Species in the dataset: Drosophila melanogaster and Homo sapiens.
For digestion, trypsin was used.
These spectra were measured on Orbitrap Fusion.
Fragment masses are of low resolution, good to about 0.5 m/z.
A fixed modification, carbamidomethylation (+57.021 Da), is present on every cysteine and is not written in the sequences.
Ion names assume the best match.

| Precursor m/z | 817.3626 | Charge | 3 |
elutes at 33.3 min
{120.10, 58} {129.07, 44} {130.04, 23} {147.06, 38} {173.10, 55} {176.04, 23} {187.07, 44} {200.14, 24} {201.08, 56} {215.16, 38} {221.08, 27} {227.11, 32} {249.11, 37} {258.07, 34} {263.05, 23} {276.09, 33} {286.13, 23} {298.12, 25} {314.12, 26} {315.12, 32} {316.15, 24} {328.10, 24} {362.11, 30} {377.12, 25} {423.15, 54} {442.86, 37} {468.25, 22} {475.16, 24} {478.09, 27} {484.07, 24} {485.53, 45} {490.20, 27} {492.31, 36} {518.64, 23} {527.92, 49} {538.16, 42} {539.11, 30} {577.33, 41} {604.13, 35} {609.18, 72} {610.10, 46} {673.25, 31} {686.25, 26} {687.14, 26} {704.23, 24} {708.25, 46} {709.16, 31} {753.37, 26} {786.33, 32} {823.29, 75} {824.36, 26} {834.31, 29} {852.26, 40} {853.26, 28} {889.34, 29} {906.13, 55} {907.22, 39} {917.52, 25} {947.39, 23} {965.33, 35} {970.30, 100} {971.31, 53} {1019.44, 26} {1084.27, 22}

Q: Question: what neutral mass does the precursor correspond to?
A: 2449.066 Da, where the mass equals 3 times (m/z − 1.00728).

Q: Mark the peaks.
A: [(147.06, "y1"), (276.09, "y2"), (423.15, "y3"), (538.16, "y4"), (609.18, "y5"), (708.25, "y6"), (823.29, "y7"), (970.30, "y8"), (249.11, "b2"), (362.11, "b3"), (852.26, "b7"), (965.33, "b8"), (518.64, "b9++"), (129.07, "y1-H2O"), (834.31, "b7-H2O"), (947.39, "b8-H2O"), (1019.44, "b9-NH3"), (221.08, "a2"), (120.10, "immonium F"), (824.36, "y7 iso1"), (853.26, "b7 iso1"), (971.31, "y8 iso1")]

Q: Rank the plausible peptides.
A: FTIDCTNIAEDSIM[Oxidation]DVADFEK - 0.99

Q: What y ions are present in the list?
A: y1, y2, y3, y4, y5, y6, y7 and y8.

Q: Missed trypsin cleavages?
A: Zero missed sites.

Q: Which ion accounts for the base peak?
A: Ion y8 is the peak at m/z 970.30: the last 8 residues (MDVADFEK), charge 1+.

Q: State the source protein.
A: Large ribosomal subunit protein eL22 (RpL22, P50887, Drosophila melanogaster), residues 193 to 213.